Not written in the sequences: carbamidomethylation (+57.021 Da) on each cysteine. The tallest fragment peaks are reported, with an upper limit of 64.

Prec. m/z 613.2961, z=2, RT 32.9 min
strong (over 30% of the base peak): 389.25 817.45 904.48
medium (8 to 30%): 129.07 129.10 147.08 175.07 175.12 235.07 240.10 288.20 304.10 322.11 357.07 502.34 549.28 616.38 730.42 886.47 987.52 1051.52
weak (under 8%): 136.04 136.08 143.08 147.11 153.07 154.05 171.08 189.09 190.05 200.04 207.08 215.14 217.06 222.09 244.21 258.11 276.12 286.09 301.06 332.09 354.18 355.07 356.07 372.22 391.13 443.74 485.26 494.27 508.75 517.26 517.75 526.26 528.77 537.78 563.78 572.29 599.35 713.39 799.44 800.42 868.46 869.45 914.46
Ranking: {"SSM[+15.9949]SSNNLTIR": 0.99}
PTMs: oxidation on M3
Formula: C47H84N16O20S
Calculated monoisotopic mass: 1224.5769 Da
Precursor error: +0.6 ppm
Matched intensity: 75%
Bonds covered: 9 of 10
Taxon: Entamoeba histolytica
Neutral mass: 1224.578 Da
Stretches of unproven order: none
Labelled peaks:
y1: 175.12
y2: 288.20
y3: 389.25
y4: 502.34
y5: 616.38
y6: 730.42
y7: 817.45
y8: 904.48
y9: 1051.52
y9 2+: 526.26
b2: 175.07
b3: 322.11
y3-NH3: 372.22
y5-NH3: 599.35
y6-NH3: 713.39
y7-H2O: 799.44
y7-NH3: 800.42
y8-H2O: 886.47
y8-H2O 2+: 443.74
y9-CH4SO: 987.52
y9-CH4SO 2+: 494.27
y9-H2O 2+: 517.26
y9-NH3 2+: 517.75
b3-CH4SO: 258.11
b3-H2O: 304.10
b4-H2O: 391.13
a2: 147.08
int(SM[+15.9949]-CO): 207.08
int(LT): 215.14
int(SM[+15.9949]-H2O): 217.06
int(SM[+15.9949]): 235.07

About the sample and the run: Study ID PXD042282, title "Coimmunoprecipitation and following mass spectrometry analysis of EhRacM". This sample is of Entamoeba histolytica HM-1:IMSS origin. Recorded for this sample: strain: HM-1:IMSS; material: trophozoites; genotype: HA-EhRacM overexpression; treatment: DSP crosslinking; medium: BIS medium; extract: anti-HA co-immunoprecipitation eluate. The proteins were cleaved with trypsin. The instrument in this experiment was Orbitrap Fusion Lumos.